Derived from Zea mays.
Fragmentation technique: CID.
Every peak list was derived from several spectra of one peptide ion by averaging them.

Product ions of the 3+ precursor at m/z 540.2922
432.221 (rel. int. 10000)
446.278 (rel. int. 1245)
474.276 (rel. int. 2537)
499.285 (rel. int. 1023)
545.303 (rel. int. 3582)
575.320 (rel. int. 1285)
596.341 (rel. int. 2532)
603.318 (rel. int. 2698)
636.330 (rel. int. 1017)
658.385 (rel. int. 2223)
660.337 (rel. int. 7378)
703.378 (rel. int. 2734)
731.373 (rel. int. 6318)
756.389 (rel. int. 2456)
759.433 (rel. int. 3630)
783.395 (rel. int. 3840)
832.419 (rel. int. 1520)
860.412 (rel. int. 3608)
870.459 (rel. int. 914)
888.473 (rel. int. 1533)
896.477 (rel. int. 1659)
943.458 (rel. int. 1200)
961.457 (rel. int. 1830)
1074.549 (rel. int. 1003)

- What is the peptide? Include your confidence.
  RFGLEGAETLIPGMK
Certainty: very high

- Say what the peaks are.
  432.221 = y4, 446.278 = a4, 474.276 = b4, 545.303 = y5, 575.320 = a5, 603.318 = b5, 658.385 = y6, 660.337 = b6, 703.378 = a7, 731.373 = b7, 759.433 = y7, 832.419 = a8, 860.412 = b8, 870.459 = y8-H2O, 888.473 = y8, 943.458 = b9-H2O, 961.457 = b9, 1074.549 = b10

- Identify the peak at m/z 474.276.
  The identity of the m/z 474.276 peak is b4: the first 4 residues (RFGL), charge 1+.

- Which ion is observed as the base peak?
  At m/z 432.221 the ion is y4, which denotes the last 4 residues (PGMK), charge 1+.

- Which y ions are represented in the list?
  y4, y5, y6, y7 and y8.

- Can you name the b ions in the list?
  b4, b5, b6, b7, b8, b9 and b10.